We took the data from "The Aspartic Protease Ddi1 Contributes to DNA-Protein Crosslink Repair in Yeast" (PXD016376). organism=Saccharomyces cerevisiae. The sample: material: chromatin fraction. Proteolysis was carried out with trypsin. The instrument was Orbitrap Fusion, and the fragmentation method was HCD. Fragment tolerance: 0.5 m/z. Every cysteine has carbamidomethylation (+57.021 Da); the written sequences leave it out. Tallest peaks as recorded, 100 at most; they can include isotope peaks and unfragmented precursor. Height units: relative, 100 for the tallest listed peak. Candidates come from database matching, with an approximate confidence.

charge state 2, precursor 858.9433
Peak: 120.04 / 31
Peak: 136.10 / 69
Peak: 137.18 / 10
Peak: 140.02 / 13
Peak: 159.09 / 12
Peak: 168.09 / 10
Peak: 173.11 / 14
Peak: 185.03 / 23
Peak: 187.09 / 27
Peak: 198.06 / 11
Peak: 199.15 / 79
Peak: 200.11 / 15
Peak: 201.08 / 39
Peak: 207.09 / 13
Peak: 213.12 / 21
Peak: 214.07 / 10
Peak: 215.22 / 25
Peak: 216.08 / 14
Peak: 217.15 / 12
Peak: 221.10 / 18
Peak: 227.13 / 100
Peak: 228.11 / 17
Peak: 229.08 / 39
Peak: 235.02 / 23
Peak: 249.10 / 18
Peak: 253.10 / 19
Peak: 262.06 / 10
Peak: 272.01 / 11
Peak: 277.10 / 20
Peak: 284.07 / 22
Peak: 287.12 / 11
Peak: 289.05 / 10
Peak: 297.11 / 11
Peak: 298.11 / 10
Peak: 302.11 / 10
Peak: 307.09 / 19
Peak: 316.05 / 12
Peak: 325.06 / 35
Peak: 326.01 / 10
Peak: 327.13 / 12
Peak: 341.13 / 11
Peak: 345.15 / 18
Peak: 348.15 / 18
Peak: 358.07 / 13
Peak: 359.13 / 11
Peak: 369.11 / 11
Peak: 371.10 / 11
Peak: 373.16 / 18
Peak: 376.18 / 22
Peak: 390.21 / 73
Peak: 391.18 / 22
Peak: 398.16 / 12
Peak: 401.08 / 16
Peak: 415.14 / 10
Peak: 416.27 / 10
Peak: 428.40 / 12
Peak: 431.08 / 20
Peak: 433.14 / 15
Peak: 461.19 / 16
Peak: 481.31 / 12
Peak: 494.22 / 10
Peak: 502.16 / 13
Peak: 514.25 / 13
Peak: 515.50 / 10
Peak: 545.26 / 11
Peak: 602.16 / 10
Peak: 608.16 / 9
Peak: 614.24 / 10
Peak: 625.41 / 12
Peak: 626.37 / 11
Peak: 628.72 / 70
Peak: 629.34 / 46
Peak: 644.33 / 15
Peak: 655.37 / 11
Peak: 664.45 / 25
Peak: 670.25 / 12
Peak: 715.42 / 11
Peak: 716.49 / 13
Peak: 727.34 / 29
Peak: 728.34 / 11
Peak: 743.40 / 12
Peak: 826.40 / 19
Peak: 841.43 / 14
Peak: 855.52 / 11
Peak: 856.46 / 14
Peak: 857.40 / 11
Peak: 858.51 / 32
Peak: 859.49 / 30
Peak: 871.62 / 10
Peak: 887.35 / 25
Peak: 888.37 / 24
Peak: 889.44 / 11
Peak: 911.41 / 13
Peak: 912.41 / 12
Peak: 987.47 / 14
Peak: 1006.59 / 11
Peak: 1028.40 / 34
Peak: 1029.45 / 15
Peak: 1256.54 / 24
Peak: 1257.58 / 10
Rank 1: LIYAPMSDVGGVLMDK[+8.0142]
Estimated confidence: 0.99
Monoisotopic mass: 1715.8718 Da; Mass error: +0.2 ppm; Matched intensity: 33%; Bonds covered: 9 of 15
Assigned peaks: b2 = 227.13, a2 = 199.15, b3 = 390.21, y12^2+ = 628.72, imm. Y = 136.10, y10 = 1028.40, y7 = 727.34, y13^2+ = 664.45, y12 = 1256.54, b3 iso1 = 391.18, y2-NH3 = 253.10, y8 = 826.40, b4 = 461.19, y3 = 401.08, y4 = 514.25, y6 = 670.25, y7 iso1 = 728.34, y12 iso1 = 1257.58